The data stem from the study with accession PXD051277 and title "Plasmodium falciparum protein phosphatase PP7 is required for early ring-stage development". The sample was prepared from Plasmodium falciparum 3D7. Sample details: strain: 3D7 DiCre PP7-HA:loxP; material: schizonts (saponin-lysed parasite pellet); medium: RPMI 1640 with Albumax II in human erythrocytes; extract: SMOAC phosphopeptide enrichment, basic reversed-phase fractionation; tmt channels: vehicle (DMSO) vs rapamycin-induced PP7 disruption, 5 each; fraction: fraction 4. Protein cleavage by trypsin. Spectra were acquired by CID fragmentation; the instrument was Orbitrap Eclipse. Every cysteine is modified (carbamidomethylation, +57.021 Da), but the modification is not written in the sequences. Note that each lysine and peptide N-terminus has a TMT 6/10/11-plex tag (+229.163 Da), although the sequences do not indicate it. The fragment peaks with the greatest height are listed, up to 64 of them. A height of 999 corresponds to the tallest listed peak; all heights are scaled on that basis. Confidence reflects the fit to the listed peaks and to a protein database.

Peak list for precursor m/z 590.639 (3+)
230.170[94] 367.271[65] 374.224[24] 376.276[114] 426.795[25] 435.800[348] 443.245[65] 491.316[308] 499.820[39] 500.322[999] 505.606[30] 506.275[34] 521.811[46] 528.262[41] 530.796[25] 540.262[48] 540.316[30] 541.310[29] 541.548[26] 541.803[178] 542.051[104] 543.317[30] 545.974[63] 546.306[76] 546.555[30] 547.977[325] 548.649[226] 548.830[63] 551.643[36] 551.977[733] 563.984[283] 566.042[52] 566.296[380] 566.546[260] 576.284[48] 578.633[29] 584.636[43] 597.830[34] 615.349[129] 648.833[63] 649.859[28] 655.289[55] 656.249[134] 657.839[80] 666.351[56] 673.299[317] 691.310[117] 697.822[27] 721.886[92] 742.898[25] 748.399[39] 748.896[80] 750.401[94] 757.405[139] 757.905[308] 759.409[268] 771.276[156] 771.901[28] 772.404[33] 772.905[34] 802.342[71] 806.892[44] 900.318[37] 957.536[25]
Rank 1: GSS(ph)DDEHKK - 99%
Modifications: phosphorylation on S3; Molecular formula: C63[13C]12H124N16[15N]3O27P; Monoisotopic mass: 1768.8965 Da; Matched intensity: 39%; Backbone bonds with an ion: 7 of 8; Protein: NLI interacting factor-like phosphatase, putative (PF3D7_0515900, Q8I3U9); Protein positions: 307-315
Assignments:
230.170[94] [whole tag] 367.271[65] [y2^2] 374.224[24] [b2] 376.276[114] [y1] 426.795[25] [unknown] 435.800[348] [y3^2] 443.245[65] [b3-H3PO4] 491.316[308] [y4-H2O^2] 499.820[39] [unknown] 500.322[999] [y4^2] 505.606[30] [unknown] 506.275[34] [unknown] 521.811[46] [unknown] 528.262[41] [unknown] 530.796[25] [unknown] 540.262[48] [unknown] 540.316[30] [unknown] 541.310[29] [unknown] 541.548[26] [unknown] 541.803[178] [unknown] 542.051[104] [unknown] 543.317[30] [unknown] 545.974[63] [unknown] 546.306[76] [unknown] 546.555[30] [unknown] 547.977[325] [unknown] 548.649[226] [unknown] 548.830[63] [y5-H2O^2] 551.643[36] [unknown] 551.977[733] [unknown] 563.984[283] [unknown] 566.042[52] [unknown] 566.296[380] [unknown] 566.546[260] [unknown] 576.284[48] [unknown] 578.633[29] [unknown] 584.636[43] [precursor-H2O^3] 597.830[34] [unknown] 615.349[129] [y6^2] 648.833[63] [b8-H3PO4^2] 649.859[28] [y7-H3PO4^2] 655.289[55] [unknown] 656.249[134] [b4] 657.839[80] [unknown] 666.351[56] [unknown] 673.299[317] [b5-H3PO4] 691.310[117] [unknown] 697.822[27] [b8^2] 721.886[92] [unknown] 742.898[25] [unknown] 748.399[39] [unknown] 748.896[80] [unknown] 750.401[94] [unknown] 757.405[139] [unknown] 757.905[308] [unknown] 759.409[268] [unknown] 771.276[156] [b5] 771.901[28] [unknown] 772.404[33] [unknown] 772.905[34] [unknown] 802.342[71] [b6-H3PO4] 806.892[44] [unknown] 900.318[37] [b6] 957.536[25] [unknown]